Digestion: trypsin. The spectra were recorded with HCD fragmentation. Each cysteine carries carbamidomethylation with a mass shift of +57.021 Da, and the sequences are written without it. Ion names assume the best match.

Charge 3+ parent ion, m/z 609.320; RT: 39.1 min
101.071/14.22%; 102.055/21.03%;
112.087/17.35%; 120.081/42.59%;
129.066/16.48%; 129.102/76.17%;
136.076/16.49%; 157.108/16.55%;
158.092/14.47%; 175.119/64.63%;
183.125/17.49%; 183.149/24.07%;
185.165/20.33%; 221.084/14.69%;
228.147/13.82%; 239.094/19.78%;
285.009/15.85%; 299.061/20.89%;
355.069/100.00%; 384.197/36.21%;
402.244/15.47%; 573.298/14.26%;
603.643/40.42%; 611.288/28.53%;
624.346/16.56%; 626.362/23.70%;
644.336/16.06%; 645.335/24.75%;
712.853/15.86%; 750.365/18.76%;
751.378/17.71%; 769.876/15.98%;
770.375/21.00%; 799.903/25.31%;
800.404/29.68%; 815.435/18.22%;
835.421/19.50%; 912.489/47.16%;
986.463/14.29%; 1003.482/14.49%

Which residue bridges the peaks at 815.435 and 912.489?
Delta = 97.054; match: proline (P) (residue mass 97.053).

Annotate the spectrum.
y1+ +R = 175.119, y3+ +NL = 402.244, y5+ +NE = 645.335, y7+ +GL = 815.435, y8+ +P = 912.489, y13++ = 751.378, y14++ +P = 799.903, y15++ +A = 835.421, b2+ +RA = 228.147, b6+ = 611.288, b7++ +R = 384.197, b13++ = 712.853, b14++ +N = 769.876, y1-H2O+ = 157.108, y1-NH3+ = 158.092, b7-NH3+ = 750.365, precursor-NH3+++ = 603.643, imm E = 102.055, imm R-NH3 = 112.087, imm F = 120.081, b14++ isotope = 770.375, y14++ isotope = 800.404

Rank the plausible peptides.
1. RAPGNDRFPGLNENLR [secure, 99%]

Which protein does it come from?
Dedicator of cytokinesis protein 8 (DOCK8, Q8NF50), residues 1382 to 1397.